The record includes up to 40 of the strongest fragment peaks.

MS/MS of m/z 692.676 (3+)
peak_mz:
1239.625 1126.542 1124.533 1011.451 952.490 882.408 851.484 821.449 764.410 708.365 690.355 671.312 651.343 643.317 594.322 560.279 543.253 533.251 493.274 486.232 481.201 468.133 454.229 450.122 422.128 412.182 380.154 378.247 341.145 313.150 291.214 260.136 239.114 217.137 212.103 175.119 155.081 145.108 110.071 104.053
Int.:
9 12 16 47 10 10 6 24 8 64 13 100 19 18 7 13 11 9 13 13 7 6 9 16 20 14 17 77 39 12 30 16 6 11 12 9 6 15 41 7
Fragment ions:
  291.214 y1 +K[iTRAQ4plex]
  378.247 y2 +S
  493.274 y3 +D
  594.322 y4 +T
  651.343 y5 +G
  708.365 y6 +G
  821.449 y7 +L
  952.490 y8 +M
  260.136 b1 +[iTRAQ4plex]-D
  486.232 b3 +PE
  543.253 b4 +G
  671.312 b5 +Q
  882.408 b8 +PGG
  1011.451 b9 +E
  1124.533 b10 +L
  690.355 y6-H2O
  643.317 a5
  155.081 internal-PG
  212.103 internal-PGG
  341.145 internal-PGGE
  412.182 internal-PEGQ
  454.229 internal-PGGEL
  104.053 immonium M
  145.108 cleaved tag
Interpretation: [iTRAQ4plex]-DPEGQPGGELMLGGTDSK[iTRAQ4plex]
Certainty: very high
Calculated mass: 2075.0085 Da
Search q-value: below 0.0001
Residues the ladder does not order: P2-E3, P6-G8

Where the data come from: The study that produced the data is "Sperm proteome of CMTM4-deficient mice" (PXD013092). Taxonomy: Mus musculus. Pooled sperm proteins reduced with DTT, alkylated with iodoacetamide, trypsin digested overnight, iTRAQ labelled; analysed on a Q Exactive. Sample conditions: material: sperm; itraq mix: Cmtm4 knockout and wild type. Digestion: trypsin. The peptides were measured on Q Exactive.